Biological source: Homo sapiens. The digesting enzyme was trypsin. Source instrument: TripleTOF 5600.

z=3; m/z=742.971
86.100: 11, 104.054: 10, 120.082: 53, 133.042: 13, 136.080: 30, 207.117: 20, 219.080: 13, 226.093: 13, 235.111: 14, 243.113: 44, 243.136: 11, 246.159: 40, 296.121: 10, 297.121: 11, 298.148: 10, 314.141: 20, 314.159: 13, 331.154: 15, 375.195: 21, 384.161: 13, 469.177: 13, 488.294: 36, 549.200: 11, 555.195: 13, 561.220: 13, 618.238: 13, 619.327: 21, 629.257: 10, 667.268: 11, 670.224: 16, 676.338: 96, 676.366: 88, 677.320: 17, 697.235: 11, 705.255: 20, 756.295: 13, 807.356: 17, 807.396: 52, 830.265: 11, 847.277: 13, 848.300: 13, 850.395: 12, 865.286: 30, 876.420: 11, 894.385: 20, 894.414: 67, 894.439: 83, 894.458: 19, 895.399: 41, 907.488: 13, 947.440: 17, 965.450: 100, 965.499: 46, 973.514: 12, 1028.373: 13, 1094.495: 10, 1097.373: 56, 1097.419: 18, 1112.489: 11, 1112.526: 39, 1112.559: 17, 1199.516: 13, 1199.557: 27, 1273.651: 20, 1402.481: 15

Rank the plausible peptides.
- NQASC(+57.02)GSC(+57.02)YSFASMGMLEAR | 0.99

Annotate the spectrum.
[(104.05, "immonium M"), (120.08, "immonium F"), (133.04, "immonium C(cam)"), (219.08, "int SM"), (235.11, "int SF"), (243.11, "b2+"), (243.14, "int LE"), (246.16, "y2+"), (297.12, "b3-NH3+"), (314.14, "b3+"), (375.20, "y3+"), (618.24, "b6+"), (619.33, "y5+"), (676.34, "y6+"), (705.26, "b7+"), (807.40, "y7+"), (847.28, "b8-H2O+"), (865.29, "b8+"), (876.42, "y8-H2O+"), (894.41, "y8+"), (947.44, "y9-H2O+"), (965.45, "y9+"), (1028.37, "b9+"), (1094.50, "y10-H2O+"), (1097.37, "b10-H2O+"), (1112.53, "y10+"), (1199.56, "y11+")]

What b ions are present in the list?
b2, b3, b6, b7, b8 and b9.

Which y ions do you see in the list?
y2, y3, y5, y6, y7, y8, y9, y10 and y11.

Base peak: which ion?
m/z: 965.450 | Ion: y9+ | Description: the last 9 residues (ASMGMLEAR), charge 1+

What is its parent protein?
Dipeptidyl peptidase 1 (CTSC, P53634), residues 251 to 270.